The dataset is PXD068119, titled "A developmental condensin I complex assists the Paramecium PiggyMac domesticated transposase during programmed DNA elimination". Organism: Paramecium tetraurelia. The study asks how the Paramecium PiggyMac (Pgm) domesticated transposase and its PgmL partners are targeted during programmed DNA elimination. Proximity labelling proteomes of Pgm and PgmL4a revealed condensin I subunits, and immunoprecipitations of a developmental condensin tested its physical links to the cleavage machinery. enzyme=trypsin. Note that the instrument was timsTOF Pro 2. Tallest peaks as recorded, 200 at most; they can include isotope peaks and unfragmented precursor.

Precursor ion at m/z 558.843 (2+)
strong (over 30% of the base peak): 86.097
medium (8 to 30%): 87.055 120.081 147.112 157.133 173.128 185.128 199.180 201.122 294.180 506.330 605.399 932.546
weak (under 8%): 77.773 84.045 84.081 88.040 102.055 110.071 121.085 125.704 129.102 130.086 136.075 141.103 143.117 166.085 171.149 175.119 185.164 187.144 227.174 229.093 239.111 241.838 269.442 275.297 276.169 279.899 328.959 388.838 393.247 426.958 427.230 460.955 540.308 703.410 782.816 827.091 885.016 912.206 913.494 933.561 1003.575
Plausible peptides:
1. IANNVVLVFK (confidence 99%)
Explained intensity: 65%
Measured neutral mass: 1115.671 Da
Order not shown by the fragments: I1-A2, N3-V5
Fragment annotation:
mz,ion
147.112,y1
294.180,y2
393.247,y3
506.330,y4
605.399,y5
932.546,y8
185.128,b2
129.102,y1-H2O
130.086,y1-NH3
276.169,y2-H2O
157.133,a2
229.093,internal NN
427.230,internal NNVV
84.081,immonium K-NH3
86.097,immonium L/I
87.055,immonium N
120.081,immonium F
121.085,immonium F iso1